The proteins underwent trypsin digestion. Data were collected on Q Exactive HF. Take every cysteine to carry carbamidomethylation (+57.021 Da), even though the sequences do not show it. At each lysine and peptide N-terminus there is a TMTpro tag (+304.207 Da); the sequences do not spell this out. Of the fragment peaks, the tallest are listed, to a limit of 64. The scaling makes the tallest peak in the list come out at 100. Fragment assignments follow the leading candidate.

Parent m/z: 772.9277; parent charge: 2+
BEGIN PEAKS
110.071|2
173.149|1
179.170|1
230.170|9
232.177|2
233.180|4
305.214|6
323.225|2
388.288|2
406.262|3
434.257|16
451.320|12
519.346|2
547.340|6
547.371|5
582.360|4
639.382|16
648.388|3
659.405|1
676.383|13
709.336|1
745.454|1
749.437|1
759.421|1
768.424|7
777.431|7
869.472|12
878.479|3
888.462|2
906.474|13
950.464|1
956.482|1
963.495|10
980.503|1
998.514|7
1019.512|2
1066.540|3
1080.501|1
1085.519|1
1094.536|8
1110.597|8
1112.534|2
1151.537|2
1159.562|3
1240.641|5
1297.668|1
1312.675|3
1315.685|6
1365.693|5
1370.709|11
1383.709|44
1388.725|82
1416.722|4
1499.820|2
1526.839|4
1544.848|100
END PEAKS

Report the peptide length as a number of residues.
Number of residues: 8.

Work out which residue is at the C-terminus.
Lysine, written K.

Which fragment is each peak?
305.214 [whole tag]; 406.262 [a1]; 434.257 [b1]; 451.320 [y1]; 519.346 [a2]; 547.340 [b2]; 582.360 [y2]; 639.382 [y3]; 648.388 [a3]; 676.383 [b3]; 749.437 [a4]; 759.421 [b4-H2O]; 768.424 [y4]; 777.431 [b4]; 869.472 [y5]; 878.479 [a5]; 888.462 [b5-H2O]; 906.474 [b5]; 963.495 [b6]; 980.503 [y6-H2O]; 998.514 [y6]; 1066.540 [a7]; 1094.536 [b7]; 1544.848 [precursor]

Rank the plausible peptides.
1) ELETEGMK (confidence 99%)

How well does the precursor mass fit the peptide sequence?
Error -0.3 ppm vs. calculated m/z 772.9279.

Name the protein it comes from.
[F-actin]-monooxygenase MICAL1 (Mical1, D3ZBP4), residues 931 to 938.

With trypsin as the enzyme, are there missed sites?
No site was missed.